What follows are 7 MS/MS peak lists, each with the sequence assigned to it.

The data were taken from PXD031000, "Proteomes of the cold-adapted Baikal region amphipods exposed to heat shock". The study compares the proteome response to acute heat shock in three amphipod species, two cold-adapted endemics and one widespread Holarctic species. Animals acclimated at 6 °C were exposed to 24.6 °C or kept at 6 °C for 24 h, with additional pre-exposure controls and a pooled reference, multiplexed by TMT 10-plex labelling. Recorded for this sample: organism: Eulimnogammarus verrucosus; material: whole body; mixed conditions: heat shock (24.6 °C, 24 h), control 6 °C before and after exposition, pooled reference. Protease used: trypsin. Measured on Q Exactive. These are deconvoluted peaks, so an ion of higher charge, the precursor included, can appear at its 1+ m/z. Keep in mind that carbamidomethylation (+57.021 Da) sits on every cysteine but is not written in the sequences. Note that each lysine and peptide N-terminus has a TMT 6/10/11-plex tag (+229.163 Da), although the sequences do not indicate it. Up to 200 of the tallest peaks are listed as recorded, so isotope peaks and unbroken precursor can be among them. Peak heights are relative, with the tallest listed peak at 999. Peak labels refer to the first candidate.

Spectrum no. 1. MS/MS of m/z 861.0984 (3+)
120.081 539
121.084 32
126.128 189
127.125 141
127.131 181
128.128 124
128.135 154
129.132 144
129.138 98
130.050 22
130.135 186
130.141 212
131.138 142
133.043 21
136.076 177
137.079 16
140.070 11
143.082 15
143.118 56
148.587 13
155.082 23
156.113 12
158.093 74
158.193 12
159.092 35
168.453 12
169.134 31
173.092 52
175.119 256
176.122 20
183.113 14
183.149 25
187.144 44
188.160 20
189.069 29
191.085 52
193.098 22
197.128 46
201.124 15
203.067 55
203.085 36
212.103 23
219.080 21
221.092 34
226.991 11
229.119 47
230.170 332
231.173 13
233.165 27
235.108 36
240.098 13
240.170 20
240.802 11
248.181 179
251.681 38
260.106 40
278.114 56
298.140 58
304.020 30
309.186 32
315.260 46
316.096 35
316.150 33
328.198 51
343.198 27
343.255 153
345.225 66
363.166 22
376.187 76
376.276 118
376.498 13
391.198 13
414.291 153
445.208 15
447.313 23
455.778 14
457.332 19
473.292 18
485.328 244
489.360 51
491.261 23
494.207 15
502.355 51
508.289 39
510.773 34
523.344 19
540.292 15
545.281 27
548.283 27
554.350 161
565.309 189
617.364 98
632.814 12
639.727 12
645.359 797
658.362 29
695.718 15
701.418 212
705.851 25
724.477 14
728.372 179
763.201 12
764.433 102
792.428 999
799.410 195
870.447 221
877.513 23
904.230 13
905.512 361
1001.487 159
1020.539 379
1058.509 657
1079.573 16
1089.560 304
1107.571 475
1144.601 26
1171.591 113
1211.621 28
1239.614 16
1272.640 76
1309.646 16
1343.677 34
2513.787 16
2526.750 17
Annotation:
ion	m/z
y1+ +R	175.119
y3+ +GI	345.225
y4+ +Y	508.289
y5+ +G	565.309
y6+ +Y	728.372
y7+ +A	799.410
y8+ +A	870.447
y9+ +M	1001.487
y10+ +G	1058.509
y11+ +L	1171.591
y12+ +T	1272.640
y13+ +A	1343.677
b1+ +L	343.255
b2+ +A	414.291
b3+ +A	485.328
b4+ +C	645.359
b5+ +F	792.428
b6+ +L	905.512
b7+ +D	1020.539
b8+ +S	1107.571
b10+ +MA	1309.646
y1-NH3+	158.093
y3-NH3+	328.198
y4-NH3+	491.261
y5-NH3+	548.283
b8-H2O+	1089.560
a1+	315.260
a3+	457.332
a4+	617.364
a5+	764.433
a6+	877.513
a8+	1079.573
int. AA	143.082
int. AT-H2O	155.082
int. AT	173.092
int. GM	189.069
int. SM-CO	191.085
int. YG-CO	193.098
int. LD-CO	201.124
int. DS	203.067
int. MA	203.085
int. SM	219.080
int. YG	221.092
int. LD	229.119
int. AY	235.108
int. GMA	260.106
int. GYG	278.114
int. LDS-H2O	298.140
int. LDS	316.150
int. ATLG	343.198
int. AAYG	363.166
int. FLD	376.187
int. GYGI	391.198
imm. F	120.081
imm. C(cam)	133.043
imm. Y	136.076
tag ion	230.170
reporter	126.128
reporter	127.125
reporter	127.131
reporter	128.128
reporter	128.135
reporter	129.132
reporter	129.138
reporter	130.135
reporter	130.141
reporter	131.138
imm. F M+1	121.084
imm. Y M+1	137.079
y1+ M+1	176.122
tag ion M+1	231.173
Proposed peptide: LAACFLDSMATLGMAAYGYGIR (99%)
Modifications: only the fixed ones
Precursor error: -0.3 ppm
Share of listed intensity explained: 85%
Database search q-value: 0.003

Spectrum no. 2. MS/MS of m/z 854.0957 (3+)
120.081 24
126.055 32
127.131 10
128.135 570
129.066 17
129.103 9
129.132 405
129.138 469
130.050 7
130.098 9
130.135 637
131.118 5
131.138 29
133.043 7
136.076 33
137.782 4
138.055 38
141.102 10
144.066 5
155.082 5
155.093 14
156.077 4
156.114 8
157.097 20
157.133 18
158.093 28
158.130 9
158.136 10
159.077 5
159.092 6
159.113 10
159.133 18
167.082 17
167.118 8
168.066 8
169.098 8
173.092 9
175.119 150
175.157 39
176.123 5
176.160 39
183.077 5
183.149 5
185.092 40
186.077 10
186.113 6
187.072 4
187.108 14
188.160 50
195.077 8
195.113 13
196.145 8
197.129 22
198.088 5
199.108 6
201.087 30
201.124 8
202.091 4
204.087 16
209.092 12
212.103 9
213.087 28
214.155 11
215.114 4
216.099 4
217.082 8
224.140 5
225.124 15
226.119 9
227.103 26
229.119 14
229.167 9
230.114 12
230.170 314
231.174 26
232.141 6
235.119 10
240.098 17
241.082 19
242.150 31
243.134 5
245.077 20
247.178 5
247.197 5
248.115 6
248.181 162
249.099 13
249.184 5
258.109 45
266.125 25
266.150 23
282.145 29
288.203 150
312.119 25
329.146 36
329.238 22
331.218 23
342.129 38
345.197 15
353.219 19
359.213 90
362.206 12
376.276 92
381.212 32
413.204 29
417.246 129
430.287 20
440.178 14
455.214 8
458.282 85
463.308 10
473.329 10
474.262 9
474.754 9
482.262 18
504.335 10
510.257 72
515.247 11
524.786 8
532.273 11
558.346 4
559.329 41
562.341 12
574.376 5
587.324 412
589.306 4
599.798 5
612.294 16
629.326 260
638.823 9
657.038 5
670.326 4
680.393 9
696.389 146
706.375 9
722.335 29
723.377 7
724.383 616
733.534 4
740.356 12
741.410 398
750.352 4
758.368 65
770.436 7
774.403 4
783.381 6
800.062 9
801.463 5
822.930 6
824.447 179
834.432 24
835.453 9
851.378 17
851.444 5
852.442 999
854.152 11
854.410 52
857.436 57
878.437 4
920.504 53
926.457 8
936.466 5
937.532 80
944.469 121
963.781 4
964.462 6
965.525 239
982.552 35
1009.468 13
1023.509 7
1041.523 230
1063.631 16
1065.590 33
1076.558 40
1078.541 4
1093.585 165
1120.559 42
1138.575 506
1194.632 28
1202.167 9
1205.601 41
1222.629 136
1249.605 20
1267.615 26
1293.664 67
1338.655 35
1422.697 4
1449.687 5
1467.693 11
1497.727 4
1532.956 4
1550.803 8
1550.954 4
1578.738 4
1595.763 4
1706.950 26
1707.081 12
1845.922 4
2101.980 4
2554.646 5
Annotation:
ion	m/z
y1+ +R	175.119
y2+ +I	288.203
y3+ +E	417.246
y4+ +D	532.273
y5+ +P	629.326
y6+ +E	758.368
y7+ +V	857.436
y8+ +S	944.469
y9+ +P	1041.523
y10+ +P	1138.575
y11+ +E	1267.615
y12+ +A	1338.655
y13+ +E	1467.693
y14+ +Q	1595.763
b1+ +E	359.213
b2+ +V	458.282
b3+ +E	587.324
b4+ +H	724.383
b5+ +Q	852.442
b6+ +I	965.525
b7+ +Q	1093.585
b8+ +E	1222.629
b9+ +A	1293.664
b10+ +E	1422.697
y1-NH3+	158.093
y4-NH3+	515.247
y5-NH3+	612.294
y6-H2O+	740.356
y8-H2O+	926.457
y9-H2O+	1023.509
y10-H2O+	1120.559
y11-H2O+	1249.605
y13-H2O+	1449.687
y14-NH3+	1578.738
b4-H2O+	706.375
b5-H2O+	834.432
b6-H2O++	474.262
b6-NH3++	474.754
b7-NH3+	1076.558
b8-NH3+	1205.601
b9-NH3++	638.823
a1+	331.218
a2+	430.287
a3+	559.329
a4+	696.389
a5+	824.447
a6+	937.532
a7+	1065.590
a8+	1194.632
int. PS-CO	157.097
int. SV-CO	159.113
int. PS-H2O	167.082
int. PP-CO	167.118
int. SV-H2O	169.098
int. EA-CO	173.092
int. EA-H2O	183.077
int. PS	185.092
int. SV	187.108
int. PP	195.113
int. EP-CO	199.108
int. EA	201.087
int. VE-CO	201.124
int. EP-H2O	209.092
int. PD	213.087
int. QI-CO	214.155
int. DE-CO	217.082
int. EI-H2O	225.124
int. EP	227.103
int. VE	229.119
int. QE-CO	230.114
int. QE-H2O	240.098
int. QI	242.150
int. EI	243.134
int. DE	245.077
int. QE	258.109
int. HQ	266.125
int. PPS	282.145
int. QEA	329.146
int. EPD	342.129
int. PPSV	381.212
int. PSVE	413.204
int. PDEI	455.214
int. PPSVE	510.257
tag ion	230.170
reporter	127.131
reporter	128.135
reporter	129.132
reporter	129.138
reporter	130.135
reporter	131.138
y1+ M+1	176.123
int. EA M+1	202.091
tag ion M+1	231.174
Proposed peptide: EVEHQIQEAEPPSVEPDEIR (99%)
Modifications: only the fixed ones
Precursor error: -0.1 ppm
Share of listed intensity explained: 82%
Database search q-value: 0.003

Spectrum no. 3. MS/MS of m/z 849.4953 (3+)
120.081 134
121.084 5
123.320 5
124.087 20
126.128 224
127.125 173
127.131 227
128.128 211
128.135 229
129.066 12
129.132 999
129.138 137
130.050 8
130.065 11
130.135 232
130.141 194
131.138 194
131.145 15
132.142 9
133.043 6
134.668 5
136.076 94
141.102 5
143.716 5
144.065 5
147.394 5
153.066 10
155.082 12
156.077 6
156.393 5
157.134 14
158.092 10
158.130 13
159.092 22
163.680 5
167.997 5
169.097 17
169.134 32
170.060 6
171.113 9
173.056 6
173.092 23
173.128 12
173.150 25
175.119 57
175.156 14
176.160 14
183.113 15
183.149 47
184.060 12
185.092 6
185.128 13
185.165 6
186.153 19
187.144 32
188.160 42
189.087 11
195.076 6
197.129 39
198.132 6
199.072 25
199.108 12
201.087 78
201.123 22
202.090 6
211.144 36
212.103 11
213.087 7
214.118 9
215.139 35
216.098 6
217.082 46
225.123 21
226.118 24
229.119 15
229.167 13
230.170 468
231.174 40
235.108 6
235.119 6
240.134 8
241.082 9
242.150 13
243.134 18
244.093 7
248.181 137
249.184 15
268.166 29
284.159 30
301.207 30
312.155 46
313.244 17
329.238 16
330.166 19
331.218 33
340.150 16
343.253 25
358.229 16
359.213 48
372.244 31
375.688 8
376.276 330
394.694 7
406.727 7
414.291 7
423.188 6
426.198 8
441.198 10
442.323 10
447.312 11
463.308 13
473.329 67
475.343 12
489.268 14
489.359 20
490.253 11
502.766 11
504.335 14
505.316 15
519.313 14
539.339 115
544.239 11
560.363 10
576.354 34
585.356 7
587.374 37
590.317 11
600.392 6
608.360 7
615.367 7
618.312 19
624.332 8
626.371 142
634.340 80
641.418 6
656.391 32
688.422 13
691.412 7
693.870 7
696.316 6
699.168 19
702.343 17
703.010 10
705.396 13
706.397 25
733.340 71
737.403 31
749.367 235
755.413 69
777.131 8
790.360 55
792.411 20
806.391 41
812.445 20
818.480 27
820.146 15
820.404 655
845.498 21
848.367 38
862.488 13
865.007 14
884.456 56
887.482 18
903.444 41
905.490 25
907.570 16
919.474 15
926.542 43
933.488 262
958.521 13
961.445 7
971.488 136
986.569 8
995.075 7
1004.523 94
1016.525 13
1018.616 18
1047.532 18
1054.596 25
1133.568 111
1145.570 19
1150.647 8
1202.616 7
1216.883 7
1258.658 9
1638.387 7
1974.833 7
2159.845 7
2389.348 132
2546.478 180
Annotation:
ion	m/z
y3+ +KEA	576.354
y4+ +E	705.396
y5+ +L	818.480
y12++	907.570
b1+ +E	359.213
b2+ +M	490.253
b3+ +Q	618.312
b4+ +D	733.340
b5+ +G	790.360
b6+ +I	903.444
b7+ +L	1016.525
b8+ +E	1145.570
b9+ +L	1258.658
b11++ +IK	865.007
y2-H2O+	201.087
a1+	331.218
a3+	590.317
precursor+	2546.478
tag ion	230.170
reporter	126.128
reporter	127.125
reporter	127.131
reporter	128.128
reporter	128.135
reporter	129.132
reporter	129.138
reporter	130.135
reporter	130.141
reporter	131.138
reporter	131.145
reporter M+1	132.142
y2-H2O+ M+1	202.090
tag ion M+1	231.174
Proposed peptide: EMQDGILELIKLEKEA (90%)
Modifications: only the fixed ones
Precursor error: -0.2 ppm
Share of listed intensity explained: 45%
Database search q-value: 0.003

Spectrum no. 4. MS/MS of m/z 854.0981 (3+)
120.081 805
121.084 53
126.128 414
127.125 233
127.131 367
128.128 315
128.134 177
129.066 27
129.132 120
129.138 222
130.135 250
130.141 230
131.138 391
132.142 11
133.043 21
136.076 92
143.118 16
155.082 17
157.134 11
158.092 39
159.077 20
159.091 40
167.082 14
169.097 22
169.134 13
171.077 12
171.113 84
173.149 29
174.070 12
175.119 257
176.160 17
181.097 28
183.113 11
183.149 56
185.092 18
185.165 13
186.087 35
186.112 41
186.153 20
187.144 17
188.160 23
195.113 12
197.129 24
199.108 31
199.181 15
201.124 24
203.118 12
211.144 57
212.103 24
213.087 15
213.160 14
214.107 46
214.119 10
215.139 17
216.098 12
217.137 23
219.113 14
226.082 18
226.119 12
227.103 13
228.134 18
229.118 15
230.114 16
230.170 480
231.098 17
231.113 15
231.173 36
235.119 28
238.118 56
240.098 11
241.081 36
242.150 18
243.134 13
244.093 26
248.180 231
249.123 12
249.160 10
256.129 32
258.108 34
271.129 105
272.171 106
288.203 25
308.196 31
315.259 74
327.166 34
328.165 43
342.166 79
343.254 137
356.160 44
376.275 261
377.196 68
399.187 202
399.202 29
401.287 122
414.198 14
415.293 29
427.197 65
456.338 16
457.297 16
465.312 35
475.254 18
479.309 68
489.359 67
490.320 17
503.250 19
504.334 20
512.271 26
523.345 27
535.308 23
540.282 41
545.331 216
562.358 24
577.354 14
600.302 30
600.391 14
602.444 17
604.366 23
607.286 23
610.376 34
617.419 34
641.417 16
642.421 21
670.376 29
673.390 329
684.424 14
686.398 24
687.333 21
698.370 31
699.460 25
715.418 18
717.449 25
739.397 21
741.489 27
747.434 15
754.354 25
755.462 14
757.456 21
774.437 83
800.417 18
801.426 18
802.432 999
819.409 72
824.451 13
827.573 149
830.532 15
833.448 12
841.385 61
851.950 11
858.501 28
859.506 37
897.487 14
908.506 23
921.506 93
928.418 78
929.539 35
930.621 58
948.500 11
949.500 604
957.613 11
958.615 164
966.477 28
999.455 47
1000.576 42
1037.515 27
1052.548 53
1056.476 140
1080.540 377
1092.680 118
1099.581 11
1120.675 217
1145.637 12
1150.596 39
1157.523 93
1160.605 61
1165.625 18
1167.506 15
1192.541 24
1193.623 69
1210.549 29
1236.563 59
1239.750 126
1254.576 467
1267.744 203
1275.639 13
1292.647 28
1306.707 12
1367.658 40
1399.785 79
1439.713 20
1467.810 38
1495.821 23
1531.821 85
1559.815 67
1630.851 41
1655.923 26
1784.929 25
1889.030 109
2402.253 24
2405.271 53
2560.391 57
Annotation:
ion	m/z
y1+ +R	175.119
y3+ +AM	377.196
y5+ +TE	607.286
y6+ +F	754.354
y7+ +S	841.385
y8+ +S	928.418
y9+ +A	999.455
y10+ +G	1056.476
y11+ +T	1157.523
y12+ +P	1254.576
y13+ +L	1367.658
b1+ +L	343.254
b3+ +AM	545.331
b4+ +Q	673.390
b5+ +E	802.432
b6+ +F	949.500
b7+ +M	1080.540
b8+ +I	1193.623
b9+ +L	1306.707
y1-NH3+	158.092
y12-H2O+	1236.563
a1+	315.259
a5+	774.437
a6+	921.506
a7+	1052.548
a8+	1165.625
int. GA	129.066
int. TG	159.077
int. PT-CO	171.113
int. PT-H2O	181.097
int. LP-CO	183.149
int. PT	199.108
int. LP	211.144
int. TGA-H2O	212.103
int. TE-H2O	213.087
int. GAS	216.098
int. TGA	230.114
int. TE	231.098
int. FT-H2O	231.113
int. PTG-H2O	238.118
int. QE-H2O	240.098
int. FT	249.123
int. PTG	256.129
int. QE	258.108
int. PTGA	327.166
int. PTGAS	414.198
imm. F	120.081
tag ion	230.170
reporter	126.128
reporter	127.125
reporter	127.131
reporter	128.128
reporter	128.134
reporter	129.132
reporter	129.138
reporter	130.135
reporter	130.141
reporter	131.138
imm. F M+1	121.084
reporter M+1	132.142
tag ion M+1	231.173
Proposed peptide: LAMQEFMILPTGASSFTEAMR (99%)
Modifications: only the fixed ones
Precursor error: -0.5 ppm
Share of listed intensity explained: 62%
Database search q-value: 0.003

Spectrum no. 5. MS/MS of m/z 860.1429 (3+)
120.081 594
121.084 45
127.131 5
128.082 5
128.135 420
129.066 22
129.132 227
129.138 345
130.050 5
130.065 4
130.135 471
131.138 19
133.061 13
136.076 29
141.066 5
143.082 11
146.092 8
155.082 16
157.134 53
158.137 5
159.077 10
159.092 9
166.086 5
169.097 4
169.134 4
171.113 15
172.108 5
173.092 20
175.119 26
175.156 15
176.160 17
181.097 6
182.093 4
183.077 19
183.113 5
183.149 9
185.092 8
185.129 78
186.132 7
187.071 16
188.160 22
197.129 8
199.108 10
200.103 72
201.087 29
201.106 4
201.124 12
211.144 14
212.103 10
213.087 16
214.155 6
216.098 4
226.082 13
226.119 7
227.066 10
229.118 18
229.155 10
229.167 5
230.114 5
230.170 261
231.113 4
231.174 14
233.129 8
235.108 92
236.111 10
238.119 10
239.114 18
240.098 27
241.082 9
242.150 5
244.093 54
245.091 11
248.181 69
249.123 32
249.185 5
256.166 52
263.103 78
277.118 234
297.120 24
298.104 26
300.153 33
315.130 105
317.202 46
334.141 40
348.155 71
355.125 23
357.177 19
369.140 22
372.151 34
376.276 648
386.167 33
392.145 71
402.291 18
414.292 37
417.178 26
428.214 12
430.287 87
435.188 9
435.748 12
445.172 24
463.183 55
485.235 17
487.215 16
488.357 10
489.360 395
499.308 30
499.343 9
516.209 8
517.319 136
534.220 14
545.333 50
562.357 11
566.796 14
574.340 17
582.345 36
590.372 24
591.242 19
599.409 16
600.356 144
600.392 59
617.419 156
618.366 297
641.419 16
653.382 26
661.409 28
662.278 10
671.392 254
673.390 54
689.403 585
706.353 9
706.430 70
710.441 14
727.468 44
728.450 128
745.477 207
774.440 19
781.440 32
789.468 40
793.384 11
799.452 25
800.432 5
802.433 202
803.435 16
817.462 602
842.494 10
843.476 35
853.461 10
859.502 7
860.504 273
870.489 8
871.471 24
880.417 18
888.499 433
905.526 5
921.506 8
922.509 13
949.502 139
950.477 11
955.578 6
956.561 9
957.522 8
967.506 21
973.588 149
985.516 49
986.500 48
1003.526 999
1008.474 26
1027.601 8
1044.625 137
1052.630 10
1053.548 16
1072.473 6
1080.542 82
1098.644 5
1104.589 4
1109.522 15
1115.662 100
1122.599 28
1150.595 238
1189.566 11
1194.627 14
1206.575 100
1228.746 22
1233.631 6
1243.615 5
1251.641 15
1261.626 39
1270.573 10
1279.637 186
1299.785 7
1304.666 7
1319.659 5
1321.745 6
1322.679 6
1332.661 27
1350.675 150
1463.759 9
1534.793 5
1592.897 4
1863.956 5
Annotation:
ion	m/z
y1+ +K	376.276
y2+ +I	489.360
y3+ +Q	617.419
y4+ +Q	745.477
y6+ +LD	973.588
y7+ +A	1044.625
y8+ +A	1115.662
y9+ +L	1228.746
y10+ +A	1299.785
b1+ +S	317.202
b2+ +L	430.287
b3+ +S	517.319
b4+ +T	618.366
b5+ +A	689.403
b6+ +Q	817.462
b7+ +A	888.499
b8+ +D	1003.526
b9+ +F	1150.595
b10+ +E	1279.637
b11+ +A	1350.675
b12+ +L	1463.759
b13+ +A	1534.793
y3-H2O+	599.409
y3-NH3+	600.392
y4-H2O+	727.468
y4-NH3+	728.450
y5-H2O+	842.494
y5-NH3+	843.476
y6-H2O+	955.578
y6-NH3+	956.561
y7-NH3+	1027.601
y8-NH3+	1098.644
y19-H2O++	1122.599
b3-H2O+	499.308
b4-H2O+	600.356
b5-H2O+	671.392
b6-H2O+	799.452
b6-NH3+	800.432
b7-H2O+	870.489
b7-NH3+	871.471
b8-H2O+	985.516
b8-NH3+	986.500
b10-H2O+	1261.626
b11-H2O+	1332.661
a2+	402.291
a4+	590.372
a5+	661.409
a6+	789.468
a7+	860.504
a10+	1251.641
a11+	1322.679
int. AA	143.082
int. TA-H2O	155.082
int. AL-CO	157.134
int. AD-CO	159.077
int. AQ-CO	172.108
int. TA	173.092
int. EA-H2O	183.077
int. LS-H2O	183.113
int. AL	185.129
int. AD	187.071
int. AQ	200.103
int. EA	201.087
int. LS	201.124
int. QI-CO	214.155
int. DQ-CO	216.098
int. LD	229.118
int. DF-CO	235.108
int. QI	242.150
int. DQ	244.093
int. FE-CO	249.123
int. ALA	256.166
int. DF	263.103
int. FE	277.118
int. ALD	300.153
int. QAD	315.130
int. ADF	334.141
int. FEA	348.155
int. LDQ	357.177
int. DQQ	372.151
int. AQAD	386.167
int. DFE	392.145
int. ALDQ	428.214
int. ADFE	463.183
int. LDQQ	485.235
imm. F	120.081
tag ion	230.170
reporter	127.131
reporter	128.135
reporter	129.132
reporter	129.138
reporter	130.135
reporter	131.138
imm. F M+1	121.084
int. AL-CO M+1	158.137
int. AL M+1	186.132
int. AQ M+1	201.106
tag ion M+1	231.174
int. DF-CO M+1	236.111
Proposed peptide: SLSTAQADFEALAALDQQIK (99%)
Modifications: only the fixed ones
Precursor error: +0.5 ppm
Share of listed intensity explained: 85%
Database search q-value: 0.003

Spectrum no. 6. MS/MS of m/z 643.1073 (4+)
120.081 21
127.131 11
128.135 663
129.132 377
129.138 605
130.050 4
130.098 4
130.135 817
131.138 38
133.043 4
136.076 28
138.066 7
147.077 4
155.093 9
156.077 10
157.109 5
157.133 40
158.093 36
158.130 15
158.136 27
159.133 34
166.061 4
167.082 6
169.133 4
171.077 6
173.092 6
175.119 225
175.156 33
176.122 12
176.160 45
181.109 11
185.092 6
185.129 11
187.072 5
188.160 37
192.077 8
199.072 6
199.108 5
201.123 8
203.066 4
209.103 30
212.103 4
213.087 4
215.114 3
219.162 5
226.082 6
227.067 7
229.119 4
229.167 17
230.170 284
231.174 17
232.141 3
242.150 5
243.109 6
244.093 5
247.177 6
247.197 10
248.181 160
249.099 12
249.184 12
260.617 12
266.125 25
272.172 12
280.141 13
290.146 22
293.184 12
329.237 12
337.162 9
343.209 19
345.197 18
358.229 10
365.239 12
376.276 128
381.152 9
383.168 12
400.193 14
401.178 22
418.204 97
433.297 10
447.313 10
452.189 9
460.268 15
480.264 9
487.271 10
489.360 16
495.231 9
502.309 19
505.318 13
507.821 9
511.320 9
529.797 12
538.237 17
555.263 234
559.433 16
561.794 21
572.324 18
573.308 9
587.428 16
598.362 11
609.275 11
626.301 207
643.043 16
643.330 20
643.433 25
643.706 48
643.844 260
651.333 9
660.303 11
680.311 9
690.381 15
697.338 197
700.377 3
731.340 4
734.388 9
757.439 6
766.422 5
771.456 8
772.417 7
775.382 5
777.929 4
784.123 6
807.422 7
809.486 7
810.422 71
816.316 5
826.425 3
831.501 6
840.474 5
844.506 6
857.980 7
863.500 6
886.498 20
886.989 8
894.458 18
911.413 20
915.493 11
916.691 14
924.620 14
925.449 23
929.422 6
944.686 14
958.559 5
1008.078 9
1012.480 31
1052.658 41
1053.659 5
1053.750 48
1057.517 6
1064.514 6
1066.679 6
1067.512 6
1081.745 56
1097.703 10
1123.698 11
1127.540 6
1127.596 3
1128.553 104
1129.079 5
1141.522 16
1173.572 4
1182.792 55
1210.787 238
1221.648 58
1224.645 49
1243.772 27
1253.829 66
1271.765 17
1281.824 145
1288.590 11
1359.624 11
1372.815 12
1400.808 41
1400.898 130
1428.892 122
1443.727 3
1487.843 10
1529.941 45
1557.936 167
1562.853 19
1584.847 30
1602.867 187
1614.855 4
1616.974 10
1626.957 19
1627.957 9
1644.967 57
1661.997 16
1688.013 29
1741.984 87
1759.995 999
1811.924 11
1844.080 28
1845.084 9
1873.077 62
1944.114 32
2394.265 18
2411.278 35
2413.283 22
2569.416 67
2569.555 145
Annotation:
ion	m/z
y1+ +R	175.119
y2+ +D	290.146
y3+ +Q	418.204
y4+ +H	555.263
y5+ +A	626.301
y6+ +A	697.338
y7+ +L	810.422
y8+ +D	925.449
y9+ +S	1012.480
y10+ +E	1141.522
y11+ +F	1288.590
y12+ +A	1359.624
y12++	680.311
b1+ +K	587.428
b2+ +K	944.686
b3+ +H	1081.745
b4+ +E	1210.787
b5+ +A	1281.824
b6+ +F	1428.892
b7+ +E	1557.936
b8+ +S	1644.967
b9+ +D	1759.995
b10+ +L	1873.077
b11+ +A	1944.114
b12++ +A	1008.078
y1-H2O+	157.109
y1-NH3+	158.093
y3-H2O+	400.193
y3-NH3+	401.178
y4-NH3+	538.237
y5-NH3+	609.275
b8-H2O+	1626.957
b9-H2O+	1741.984
a1+	559.433
a2+	916.691
a3+	1053.750
a4+	1182.792
a5+	1253.829
a6+	1400.898
a7+	1529.941
a8+	1616.974
a10+	1845.084
precursor+	2569.416
int. LA-CO	157.133
int. AH-CO	181.109
int. LA	185.129
int. DL-CO	201.123
int. SD	203.066
int. AH	209.103
int. DL	229.119
int. QD	244.093
int. HQ	266.125
int. AAH	280.141
int. AHQ	337.162
int. HQD	381.152
int. AHQD	452.189
imm. F	120.081
tag ion	230.170
reporter	127.131
reporter	128.135
reporter	129.132
reporter	129.138
reporter	130.135
reporter	131.138
y1+ M+1	176.122
tag ion M+1	231.174
b8-H2O+ M+1	1627.957
Proposed peptide: KKHEAFESDLAAHQDR (99%)
Modifications: only the fixed ones
Precursor error: -0.6 ppm
Share of listed intensity explained: 72%
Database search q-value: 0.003

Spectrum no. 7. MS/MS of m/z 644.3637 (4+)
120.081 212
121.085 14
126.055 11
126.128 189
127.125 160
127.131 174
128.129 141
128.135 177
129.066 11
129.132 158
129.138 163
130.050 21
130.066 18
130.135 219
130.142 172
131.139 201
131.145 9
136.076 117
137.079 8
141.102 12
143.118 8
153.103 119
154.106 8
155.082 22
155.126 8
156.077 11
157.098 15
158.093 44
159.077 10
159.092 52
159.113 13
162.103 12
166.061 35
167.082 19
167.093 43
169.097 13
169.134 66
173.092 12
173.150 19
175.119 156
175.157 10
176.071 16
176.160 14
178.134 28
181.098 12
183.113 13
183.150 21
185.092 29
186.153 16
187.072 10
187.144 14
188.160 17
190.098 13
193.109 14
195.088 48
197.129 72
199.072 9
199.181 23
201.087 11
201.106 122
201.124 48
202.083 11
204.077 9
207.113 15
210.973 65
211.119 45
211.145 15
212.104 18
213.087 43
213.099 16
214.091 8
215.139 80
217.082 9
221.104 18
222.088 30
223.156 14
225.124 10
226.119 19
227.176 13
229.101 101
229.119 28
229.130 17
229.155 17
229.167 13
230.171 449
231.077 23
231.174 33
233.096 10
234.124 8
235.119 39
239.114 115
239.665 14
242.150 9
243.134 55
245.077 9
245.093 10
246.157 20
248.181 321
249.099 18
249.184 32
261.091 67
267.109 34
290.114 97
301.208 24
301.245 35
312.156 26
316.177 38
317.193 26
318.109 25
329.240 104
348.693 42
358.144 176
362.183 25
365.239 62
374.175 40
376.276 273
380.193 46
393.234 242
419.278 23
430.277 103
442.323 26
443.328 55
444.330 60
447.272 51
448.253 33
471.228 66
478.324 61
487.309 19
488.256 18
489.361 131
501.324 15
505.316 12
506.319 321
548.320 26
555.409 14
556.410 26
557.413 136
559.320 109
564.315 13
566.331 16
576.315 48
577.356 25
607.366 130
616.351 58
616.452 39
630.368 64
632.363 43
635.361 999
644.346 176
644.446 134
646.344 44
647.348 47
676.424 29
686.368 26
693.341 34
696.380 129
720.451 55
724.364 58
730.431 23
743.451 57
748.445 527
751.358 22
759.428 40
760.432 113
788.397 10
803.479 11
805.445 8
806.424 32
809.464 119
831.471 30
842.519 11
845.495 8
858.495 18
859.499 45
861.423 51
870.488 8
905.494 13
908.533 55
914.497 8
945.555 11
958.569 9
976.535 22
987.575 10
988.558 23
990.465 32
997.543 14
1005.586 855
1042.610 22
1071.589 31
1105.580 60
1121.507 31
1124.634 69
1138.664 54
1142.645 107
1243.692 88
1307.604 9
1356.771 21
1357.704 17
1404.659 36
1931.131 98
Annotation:
ion	m/z
y1+ +R	175.119
y2+ +A	246.157
y3+ +A	317.193
y4+ +L	430.277
y5+ +E	559.320
y6+ +H	696.380
y6++	348.693
y7+ +L	809.464
y8+ +V	908.533
y9+ +P	1005.586
y10+ +H	1142.645
y11+ +T	1243.692
y12+ +I	1356.771
b1+ +Y	393.234
b2+ +I	506.319
b3+ +E	635.361
b4+ +L	748.445
b5+ +P	845.495
b6+ +M	976.535
b7+ +E	1105.580
y1-NH3+	158.093
y2-NH3+	229.130
y9-H2O+	987.575
y9-NH3+	988.558
y10-H2O+	1124.634
y16-NH3++	905.494
b4-H2O+	730.431
a1+	365.239
a2+	478.324
a3+	607.366
a4+	720.451
int. PV-CO	169.134
int. LP-CO	183.150
int. IT-CO	187.144
int. PV	197.129
int. LI-CO	199.181
int. PM-CO	201.106
int. TH-CO	211.119
int. LP	211.145
int. IT	215.139
int. TH-H2O	221.104
int. IE-H2O	225.124
int. LI	227.176
int. PM	229.101
int. ME-CO	233.096
int. HP	235.119
int. TH	239.114
int. IE	243.134
int. HE-H2O	249.099
int. ME	261.091
int. HE	267.109
int. PME	358.144
int. LHE-H2O	362.183
int. MEL	374.175
int. LHE	380.193
int. HPVL	447.272
int. ELPM	471.228
int. PVLHE	576.315
imm. Y	136.076
tag ion	230.171
reporter	126.128
reporter	127.125
reporter	127.131
reporter	128.129
reporter	128.135
reporter	129.132
reporter	129.138
reporter	130.135
reporter	130.142
reporter	131.139
reporter	131.145
imm. Y M+1	137.079
tag ion M+1	231.174
Proposed peptide: YIELPMELITHPVLHELAAR (99%)
Modifications: only the fixed ones
Precursor error: +0.6 ppm
Share of listed intensity explained: 64%
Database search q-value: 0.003